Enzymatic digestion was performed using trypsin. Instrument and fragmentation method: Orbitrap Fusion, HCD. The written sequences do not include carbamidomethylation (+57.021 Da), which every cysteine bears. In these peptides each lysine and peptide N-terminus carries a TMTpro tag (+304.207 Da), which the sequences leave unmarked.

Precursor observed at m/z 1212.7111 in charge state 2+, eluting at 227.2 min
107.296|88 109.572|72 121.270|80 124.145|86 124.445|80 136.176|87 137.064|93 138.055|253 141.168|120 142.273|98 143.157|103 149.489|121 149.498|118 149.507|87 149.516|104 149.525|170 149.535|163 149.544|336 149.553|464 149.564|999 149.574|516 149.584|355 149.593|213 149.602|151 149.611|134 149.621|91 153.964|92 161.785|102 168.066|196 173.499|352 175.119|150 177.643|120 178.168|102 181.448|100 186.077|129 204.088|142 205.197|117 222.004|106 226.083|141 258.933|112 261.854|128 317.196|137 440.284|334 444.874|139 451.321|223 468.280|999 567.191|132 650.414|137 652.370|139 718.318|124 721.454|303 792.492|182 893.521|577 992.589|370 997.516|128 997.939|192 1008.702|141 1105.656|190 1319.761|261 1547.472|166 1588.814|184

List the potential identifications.
YPSLQVIGGNVVTAAQAK (very strong)

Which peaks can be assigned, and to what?
- a1, 440.284
- y1, 451.321
- b1, 468.280
- y3, 650.414
- b3, 652.370
- y4, 721.454
- y5, 792.492
- b5, 893.521
- b6, 992.589
- b7, 1105.656
- y11, 1319.761

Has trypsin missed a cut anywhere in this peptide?
No missed cleavages.

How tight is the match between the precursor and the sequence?
Since the calculated m/z is 1212.7089, the error works out to +1.8 ppm.